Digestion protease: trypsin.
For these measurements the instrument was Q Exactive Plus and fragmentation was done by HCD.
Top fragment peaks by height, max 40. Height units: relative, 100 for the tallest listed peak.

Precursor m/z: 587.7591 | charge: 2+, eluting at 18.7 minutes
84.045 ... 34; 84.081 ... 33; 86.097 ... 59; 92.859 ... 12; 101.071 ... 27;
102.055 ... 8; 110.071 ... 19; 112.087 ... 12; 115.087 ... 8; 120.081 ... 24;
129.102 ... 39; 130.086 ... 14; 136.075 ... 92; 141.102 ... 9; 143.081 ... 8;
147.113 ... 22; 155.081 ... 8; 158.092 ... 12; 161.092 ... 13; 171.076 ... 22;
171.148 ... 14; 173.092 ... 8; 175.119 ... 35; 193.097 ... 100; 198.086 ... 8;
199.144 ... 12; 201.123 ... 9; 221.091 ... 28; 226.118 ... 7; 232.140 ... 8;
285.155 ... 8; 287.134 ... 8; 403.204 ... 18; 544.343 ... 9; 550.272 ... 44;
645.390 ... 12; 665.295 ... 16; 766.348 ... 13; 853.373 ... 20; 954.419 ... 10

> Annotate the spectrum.
175.119 [y1 +R], 232.140 [y2 +G], 403.204 [y4 +GN], 550.272 [y5 +F], 665.295 [y6 +D], 766.348 [y7 +T], 954.419 [y9 +ST], 221.091 [b2 +GY], 158.092 [y1-17], 193.097 [a2], 112.087 [R-17 immonium], 120.081 [F immonium], 136.075 [Y immonium]

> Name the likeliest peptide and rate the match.
GYSTTDFGNGR
Posterior probability: 98%

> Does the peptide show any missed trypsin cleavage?
Zero missed sites.

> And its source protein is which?
Small ribosomal subunit protein uS8 (rpsH, A0A9W6GX06, Methylocystis echinoides), residues 48 to 58.